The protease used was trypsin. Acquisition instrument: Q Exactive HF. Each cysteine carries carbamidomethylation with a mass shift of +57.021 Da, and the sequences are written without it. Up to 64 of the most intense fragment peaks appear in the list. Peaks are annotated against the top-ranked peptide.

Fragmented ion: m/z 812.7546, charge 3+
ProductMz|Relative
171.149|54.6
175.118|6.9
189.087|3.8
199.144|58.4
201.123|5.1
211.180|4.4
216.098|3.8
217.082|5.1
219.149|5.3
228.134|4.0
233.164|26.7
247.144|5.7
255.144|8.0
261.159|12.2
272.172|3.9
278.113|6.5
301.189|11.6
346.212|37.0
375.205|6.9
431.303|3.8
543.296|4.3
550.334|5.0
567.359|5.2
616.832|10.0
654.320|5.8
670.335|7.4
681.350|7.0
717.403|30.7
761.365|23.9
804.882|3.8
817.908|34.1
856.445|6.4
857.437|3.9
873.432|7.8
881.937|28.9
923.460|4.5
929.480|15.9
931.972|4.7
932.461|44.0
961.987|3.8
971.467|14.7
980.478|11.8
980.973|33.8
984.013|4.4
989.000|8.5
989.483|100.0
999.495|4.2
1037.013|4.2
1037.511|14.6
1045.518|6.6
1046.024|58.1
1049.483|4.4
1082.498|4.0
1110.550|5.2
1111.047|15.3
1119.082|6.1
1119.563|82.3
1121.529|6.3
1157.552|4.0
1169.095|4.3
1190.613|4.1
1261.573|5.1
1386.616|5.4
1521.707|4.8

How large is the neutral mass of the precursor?
It comes to 2435.242 Da, via (m/z − 1.00728) × 3.

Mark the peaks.
| m/z | ion |
|---|---|
| 175.118 | y1 +R |
| 272.172 | y2 +P |
| 717.403 | y7 |
| 929.480 | y9 +PD |
| 543.296 | y10(2+) +R |
| 616.832 | y11(2+) +F |
| 681.350 | y12(2+) +Q[Deamidated] |
| 761.365 | y13(2+) +C |
| 817.908 | y14(2+) +L |
| 881.937 | y15(2+) +Q |
| 932.461 | y16(2+) +T |
| 989.483 | y17(2+) +N |
| 1046.024 | y18(2+) +L |
| 1119.563 | y19(2+) +F |
| 1169.095 | y20(2+) +V |
| 199.144 | b2 +VV |
| 346.212 | b3 +F |
| 255.144 | y2-NH3 |
| 873.432 | y15-NH3(2+) |
| 923.460 | y16-H2O(2+) |
| 980.478 | y17-H2O(2+) |
| 980.973 | y17-NH3(2+) |
| 1037.013 | y18-H2O(2+) |
| 1037.511 | y18-NH3(2+) |
| 1110.550 | y19-H2O(2+) |
| 1111.047 | y19-NH3(2+) |
| 171.149 | a2 |
| 216.098 | int(NT) |
| 219.149 | int(VF-CO) |
| 228.134 | int(LN) |
| 233.164 | int(FL-CO) |
| 247.144 | int(VF) |
| 261.159 | int(FL) |

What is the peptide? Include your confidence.
VVFLNTQLCQ[Deamidated]FRPDAFGGLPR - firm

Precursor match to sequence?
The error is 0.0 ppm relative to the theoretical m/z of 812.7546.